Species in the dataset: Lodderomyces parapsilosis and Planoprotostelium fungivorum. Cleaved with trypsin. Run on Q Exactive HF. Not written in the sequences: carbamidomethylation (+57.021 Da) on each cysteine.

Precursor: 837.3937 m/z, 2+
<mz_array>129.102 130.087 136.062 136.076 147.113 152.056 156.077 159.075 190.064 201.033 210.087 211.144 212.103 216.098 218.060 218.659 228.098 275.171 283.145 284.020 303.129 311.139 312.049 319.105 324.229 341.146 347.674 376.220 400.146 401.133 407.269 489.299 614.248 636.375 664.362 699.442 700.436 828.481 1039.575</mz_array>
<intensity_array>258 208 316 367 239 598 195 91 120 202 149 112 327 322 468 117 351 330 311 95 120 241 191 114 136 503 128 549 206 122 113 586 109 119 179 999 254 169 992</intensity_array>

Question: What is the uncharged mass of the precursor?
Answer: The m/z less the proton mass (1.00728), all multiplied by 2, is 1672.773 Da.

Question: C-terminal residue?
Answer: Lysine [K].

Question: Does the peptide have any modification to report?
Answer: No, there is none to report.

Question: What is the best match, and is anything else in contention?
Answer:
1) GCTNSDPNEPILTGAK 0.99

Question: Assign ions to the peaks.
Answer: y7 at 699.442 | y10 at 1039.575 | y5 at 489.299 | y4 at 376.220 | PNE internal at 341.146 | b2 at 218.060 | y3 at 275.171 | PN internal at 212.103 | TN internal at 216.098 | y1-H2O at 129.102 | y1 at 147.113 | y1-NH3 at 130.087 | PNEPIL internal at 664.362 | y8 at 828.481 | PIL internal at 324.229 | TNS internal at 303.129 | a2 at 190.064 | b3 at 319.105 | PI internal at 211.144 | TG internal at 159.075

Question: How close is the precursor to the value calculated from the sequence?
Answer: The theoretical m/z is 837.3936, which gives an error of +0.1 ppm.

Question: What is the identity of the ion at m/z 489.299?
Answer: For m/z 489.299, the assignment is y5: the last 5 residues (LTGAK), charge 1+.

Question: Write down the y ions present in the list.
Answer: y1, y3, y4, y5, y7, y8 and y10.

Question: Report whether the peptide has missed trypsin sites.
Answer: None.